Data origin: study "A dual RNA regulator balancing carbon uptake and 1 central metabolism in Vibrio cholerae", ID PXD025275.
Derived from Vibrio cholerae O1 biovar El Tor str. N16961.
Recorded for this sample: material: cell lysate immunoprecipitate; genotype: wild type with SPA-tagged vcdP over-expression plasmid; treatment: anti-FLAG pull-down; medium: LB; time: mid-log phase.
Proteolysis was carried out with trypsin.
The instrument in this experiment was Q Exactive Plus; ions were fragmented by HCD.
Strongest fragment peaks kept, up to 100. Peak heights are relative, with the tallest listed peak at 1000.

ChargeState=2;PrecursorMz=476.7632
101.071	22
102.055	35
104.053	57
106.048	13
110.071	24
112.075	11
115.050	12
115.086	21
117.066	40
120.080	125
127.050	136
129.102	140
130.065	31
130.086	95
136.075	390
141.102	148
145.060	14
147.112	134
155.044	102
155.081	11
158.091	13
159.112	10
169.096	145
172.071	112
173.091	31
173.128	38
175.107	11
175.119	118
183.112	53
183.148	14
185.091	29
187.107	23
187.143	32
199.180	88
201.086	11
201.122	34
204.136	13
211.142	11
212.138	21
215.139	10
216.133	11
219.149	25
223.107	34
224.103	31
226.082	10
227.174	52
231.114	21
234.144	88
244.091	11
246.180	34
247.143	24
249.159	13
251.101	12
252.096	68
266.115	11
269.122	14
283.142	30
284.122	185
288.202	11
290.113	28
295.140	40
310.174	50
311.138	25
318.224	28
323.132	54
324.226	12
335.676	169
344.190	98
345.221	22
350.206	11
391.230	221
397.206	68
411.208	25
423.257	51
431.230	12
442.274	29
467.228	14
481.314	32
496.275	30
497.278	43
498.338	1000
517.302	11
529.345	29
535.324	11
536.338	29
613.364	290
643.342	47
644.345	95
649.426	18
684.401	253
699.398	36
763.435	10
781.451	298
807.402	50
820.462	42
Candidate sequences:
#1 GNPADPLLR	99%
PTMs: none
Formula: C41H69N13O13
Monoisotopic mass: 951.5138 Da
Share of listed intensity explained: 52%
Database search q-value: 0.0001
Source protein: L-lysine 2,3-aminomutase (VC_2661, Q9KNS0)
Measured neutral mass: 951.512 Da
Order not shown by the fragments: G1-N2, P6-L7
Peak labels: 498.34 (y4) | 781.45 (y7) | 613.36 (y5) | 684.40 (y6) | 391.23 (y7++) | 284.12 (internal PAD) | 141.10 (internal PA-CO) | 169.10 (internal PA) | 175.12 (y1) | 172.07 (b2) | 155.04 (b2-NH3) | 199.18 (internal LL-CO) | 397.21 (internal ADPL) | 252.10 (b3-NH3) | 323.13 (b4-NH3) | 227.17 (internal LL) | 481.31 (y4-NH3) | 269.12 (b3) | 183.15 (internal PL-CO) | 158.09 (y1-NH3) | 324.23 (internal PLL) | 211.14 (internal PL) | 288.20 (y2) | 763.44 (y7-H2O)